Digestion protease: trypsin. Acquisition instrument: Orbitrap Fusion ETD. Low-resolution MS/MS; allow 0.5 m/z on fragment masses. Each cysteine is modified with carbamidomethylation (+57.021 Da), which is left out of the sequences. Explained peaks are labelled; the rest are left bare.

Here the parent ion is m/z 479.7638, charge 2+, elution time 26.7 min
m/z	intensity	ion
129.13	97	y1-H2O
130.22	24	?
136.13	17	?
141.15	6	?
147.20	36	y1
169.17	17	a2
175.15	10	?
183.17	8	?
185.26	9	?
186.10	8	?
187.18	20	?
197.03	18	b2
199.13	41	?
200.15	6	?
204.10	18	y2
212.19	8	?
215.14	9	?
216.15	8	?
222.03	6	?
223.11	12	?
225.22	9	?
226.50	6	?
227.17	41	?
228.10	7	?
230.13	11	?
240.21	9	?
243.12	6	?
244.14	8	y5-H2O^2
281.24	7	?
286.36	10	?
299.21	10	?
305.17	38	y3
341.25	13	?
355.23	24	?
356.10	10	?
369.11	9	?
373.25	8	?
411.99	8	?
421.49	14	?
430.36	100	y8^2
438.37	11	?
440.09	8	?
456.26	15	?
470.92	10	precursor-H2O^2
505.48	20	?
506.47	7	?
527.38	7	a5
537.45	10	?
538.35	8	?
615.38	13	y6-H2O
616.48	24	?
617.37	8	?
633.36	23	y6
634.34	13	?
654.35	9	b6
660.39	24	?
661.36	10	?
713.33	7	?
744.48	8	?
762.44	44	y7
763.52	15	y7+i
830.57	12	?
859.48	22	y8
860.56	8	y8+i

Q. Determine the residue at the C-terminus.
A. That is lysine (K).

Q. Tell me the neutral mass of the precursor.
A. That works out to 957.513 Da: (m/z − 1.00728) × 2.

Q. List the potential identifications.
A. VPEQTVTGK, confident, 99%

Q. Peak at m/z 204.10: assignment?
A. Ion y2 is the peak at m/z 204.10: the last 2 residues (GK), charge 1+.

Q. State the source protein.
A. Por secretion system C-terminal sorting domain-containing protein (NU08_4542, A0A444VSI7, Flavobacterium anhuiense), residues 456 to 464 (shared; other genes: 1).

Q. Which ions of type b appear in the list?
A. b2 and b6.